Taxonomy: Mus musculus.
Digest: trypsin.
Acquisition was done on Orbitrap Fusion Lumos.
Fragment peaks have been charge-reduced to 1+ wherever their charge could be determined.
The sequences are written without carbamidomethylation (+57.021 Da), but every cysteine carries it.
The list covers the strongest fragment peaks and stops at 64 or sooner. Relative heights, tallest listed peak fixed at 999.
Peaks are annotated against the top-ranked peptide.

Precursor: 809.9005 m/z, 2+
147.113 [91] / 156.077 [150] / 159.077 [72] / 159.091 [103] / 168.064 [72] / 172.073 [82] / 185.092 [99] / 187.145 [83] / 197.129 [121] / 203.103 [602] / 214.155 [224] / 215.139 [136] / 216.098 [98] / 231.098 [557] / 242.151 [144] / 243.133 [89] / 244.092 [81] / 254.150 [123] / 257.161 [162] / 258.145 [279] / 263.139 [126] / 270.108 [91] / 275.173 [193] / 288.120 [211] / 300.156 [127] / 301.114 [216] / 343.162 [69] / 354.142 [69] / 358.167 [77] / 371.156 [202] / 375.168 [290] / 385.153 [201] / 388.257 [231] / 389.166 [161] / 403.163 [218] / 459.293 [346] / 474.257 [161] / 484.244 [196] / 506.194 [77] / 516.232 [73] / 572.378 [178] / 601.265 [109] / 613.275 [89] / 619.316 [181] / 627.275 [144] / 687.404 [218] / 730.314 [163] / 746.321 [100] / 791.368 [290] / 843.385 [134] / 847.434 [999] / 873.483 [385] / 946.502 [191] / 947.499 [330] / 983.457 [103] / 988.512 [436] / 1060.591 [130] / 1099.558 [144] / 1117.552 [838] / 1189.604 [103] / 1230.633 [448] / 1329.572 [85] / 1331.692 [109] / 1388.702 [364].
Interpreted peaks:
y1+ +K	147.113
y2+ +Q	275.173
y3+ +I	388.257
y4+ +A	459.293
y5+ +L	572.378
y6+ +D	687.404
y7+ +W	873.483
y8+ +D	988.512
y9+ +E	1117.552
y10+ +L	1230.633
y11+ +T	1331.692
y12+ +G	1388.702
b2+ +TE	231.098
b3+ +G	288.120
b4+ +T	389.166
b7+ +LED	746.321
y2-H2O+	257.161
y2-NH3+	258.145
b3-H2O+	270.108
b4-H2O+	371.156
b5-H2O+	484.244
a2+	203.103
int(GT)	159.077
int(TL-CO)	187.145
int(TL-H2O)	197.129
int(IQ-CO)	214.155
int(TL)	215.139
int(IQ)	242.151
int(LE)	243.133
int(DLA)	300.156
immonium W	159.091
Possible sequences:
#1 TEGTLEDWDLAIQK (prob. 99%)
Modified residues: none; Formula: C71H111N17O26; Bond coverage: 12 of 13; Protein match: Spliceosome associated factor 3, U4/U6 recycling protein (Sart3, Q9JLI8); Protein positions: 556-569; Species: Mus musculus